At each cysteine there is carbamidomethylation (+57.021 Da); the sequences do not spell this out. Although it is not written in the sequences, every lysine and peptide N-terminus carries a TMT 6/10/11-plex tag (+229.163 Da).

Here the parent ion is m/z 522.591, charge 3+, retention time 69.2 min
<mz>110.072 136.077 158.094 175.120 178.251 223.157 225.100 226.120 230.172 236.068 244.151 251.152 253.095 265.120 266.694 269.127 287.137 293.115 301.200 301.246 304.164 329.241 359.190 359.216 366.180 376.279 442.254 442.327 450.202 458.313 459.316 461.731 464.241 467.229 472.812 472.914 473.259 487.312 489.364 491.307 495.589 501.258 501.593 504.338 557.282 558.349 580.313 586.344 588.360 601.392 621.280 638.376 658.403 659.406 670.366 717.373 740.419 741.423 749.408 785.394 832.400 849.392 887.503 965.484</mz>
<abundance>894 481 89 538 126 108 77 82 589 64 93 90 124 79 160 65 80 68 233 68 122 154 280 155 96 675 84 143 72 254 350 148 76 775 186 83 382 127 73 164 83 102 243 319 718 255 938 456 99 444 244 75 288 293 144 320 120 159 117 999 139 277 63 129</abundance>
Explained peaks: b5-CH4SO at 785.394, y4 at 580.313, Imm-H at 110.072, y3 at 467.229, b3-CH4SO at 557.282, intact tag at 230.172, y1 at 175.120, Imm-Y at 136.077, y5 at 717.373, y5^2+ at 359.190, b5 at 849.392, b3 at 621.280, b4-CH4SO at 670.366, y6 at 832.400, y2 at 304.164, prec-CH4SO^3+ at 501.258, internal LN(+0.98)H at 366.180, y1-NH3 at 158.094, b2-CH4SO at 442.254, y2-NH3 at 287.137, y7-H2O^2+ at 464.241, y3-NH3 at 450.202
Leading candidate: M(+15.99)EDLN(+0.98)HLYER
Confidence: high, 98%
Competing matches: none close
Mods: oxidation on M1 and deamidation on N5
Molecular formula: C64[13C]4H105N16[15N]O23S
Matched intensity: 52%
From protein: LUD domain-containing protein (Dhaf_3084, B8G046)
Protein positions: 1-10
Precursor neutral mass: 1564.751 Da

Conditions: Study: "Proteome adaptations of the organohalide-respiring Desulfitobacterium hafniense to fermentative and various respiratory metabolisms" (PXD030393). This one is from Desulfitobacterium hafniense DCB-2. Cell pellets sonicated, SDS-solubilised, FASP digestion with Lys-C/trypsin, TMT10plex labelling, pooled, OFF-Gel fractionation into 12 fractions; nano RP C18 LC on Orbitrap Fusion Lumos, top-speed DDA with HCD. Protease used: trypsin. Spectra were acquired by HCD fragmentation; the instrument was Orbitrap Fusion Lumos.